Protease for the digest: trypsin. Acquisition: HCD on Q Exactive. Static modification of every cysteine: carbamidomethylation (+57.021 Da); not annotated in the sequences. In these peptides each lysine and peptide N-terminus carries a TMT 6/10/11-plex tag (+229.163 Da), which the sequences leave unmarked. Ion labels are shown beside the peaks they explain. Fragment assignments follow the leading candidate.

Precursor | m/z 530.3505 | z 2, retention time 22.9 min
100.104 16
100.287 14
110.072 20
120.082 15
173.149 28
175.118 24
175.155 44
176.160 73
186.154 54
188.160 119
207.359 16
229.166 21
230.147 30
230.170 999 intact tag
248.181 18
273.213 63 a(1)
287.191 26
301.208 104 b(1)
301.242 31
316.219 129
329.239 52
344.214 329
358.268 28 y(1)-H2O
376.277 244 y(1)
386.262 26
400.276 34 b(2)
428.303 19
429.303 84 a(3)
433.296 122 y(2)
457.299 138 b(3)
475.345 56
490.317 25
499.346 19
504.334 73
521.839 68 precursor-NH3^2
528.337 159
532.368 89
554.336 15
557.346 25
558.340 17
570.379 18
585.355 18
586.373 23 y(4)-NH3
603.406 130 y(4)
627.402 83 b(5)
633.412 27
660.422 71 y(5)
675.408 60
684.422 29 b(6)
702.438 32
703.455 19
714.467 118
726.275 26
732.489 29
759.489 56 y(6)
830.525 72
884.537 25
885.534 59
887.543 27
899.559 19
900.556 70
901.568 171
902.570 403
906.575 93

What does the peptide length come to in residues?
The peptide has 7 residues.

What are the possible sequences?
AVGGLGK, probable, 90%